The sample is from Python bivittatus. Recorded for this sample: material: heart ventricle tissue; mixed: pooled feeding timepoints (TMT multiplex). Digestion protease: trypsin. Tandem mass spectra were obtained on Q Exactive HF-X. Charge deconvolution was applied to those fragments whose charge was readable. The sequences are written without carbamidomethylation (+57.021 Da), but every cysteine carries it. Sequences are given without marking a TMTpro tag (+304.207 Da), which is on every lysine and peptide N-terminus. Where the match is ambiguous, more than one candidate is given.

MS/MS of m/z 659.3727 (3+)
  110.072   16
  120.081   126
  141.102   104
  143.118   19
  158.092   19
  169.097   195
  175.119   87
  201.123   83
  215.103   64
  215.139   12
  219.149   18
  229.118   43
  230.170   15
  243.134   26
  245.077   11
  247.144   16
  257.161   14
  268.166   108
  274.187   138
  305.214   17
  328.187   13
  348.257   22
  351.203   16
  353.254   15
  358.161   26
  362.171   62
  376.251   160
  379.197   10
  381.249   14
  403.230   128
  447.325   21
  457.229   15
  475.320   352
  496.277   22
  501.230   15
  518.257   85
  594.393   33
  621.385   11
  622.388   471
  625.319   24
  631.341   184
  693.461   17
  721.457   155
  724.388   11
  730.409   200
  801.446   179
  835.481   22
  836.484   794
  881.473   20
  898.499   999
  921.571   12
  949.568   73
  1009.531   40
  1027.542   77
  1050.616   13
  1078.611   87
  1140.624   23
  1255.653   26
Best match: AVFVDLEPAVIDEVR (99%)
Modifications: only the fixed ones
Precursor error: +0.6 ppm
Share of listed intensity explained: 98%
Bonds covered: 14 of 14
Species: Python bivittatus
Fragment annotation: 175.12 -> y1; 274.19 -> y2; 403.23 -> y3; 518.26 -> y4; 631.34 -> y5; 730.41 -> y6; 801.45 -> y7; 898.50 -> y8; 1027.54 -> y9; 1140.62 -> y10; 1255.65 -> y11; 376.25 -> b1; 475.32 -> b2; 622.39 -> b3; 721.46 -> b4; 836.48 -> b5; 949.57 -> b6; 1078.61 -> b7; 158.09 -> y1-NH3; 257.16 -> y2-NH3; 501.23 -> y4-NH3; 881.47 -> y8-NH3; 1009.53 -> y9-H2O; 348.26 -> a1; 447.33 -> a2; 594.39 -> a3; 693.46 -> a4; 921.57 -> a6; 1050.62 -> a7; 141.10 -> internal-PA-CO; 169.10 -> internal-PA; 201.12 -> internal-DL-CO; 215.10 -> internal-VD; 215.14 -> internal-LE-CO; 219.15 -> internal-VF-CO; 229.12 -> internal-DL; 243.13 -> internal-LE; 245.08 -> internal-DE; 247.14 -> internal-VF; 268.17 -> internal-PAV; 328.19 -> internal-VDL; 358.16 -> internal-DLE; 362.17 -> internal-FVD; 381.25 -> internal-PAVI; 457.23 -> internal-VDLE; 496.28 -> internal-PAVID; 625.32 -> internal-PAVIDE; 120.08 -> imm(F); 305.21 -> tag ion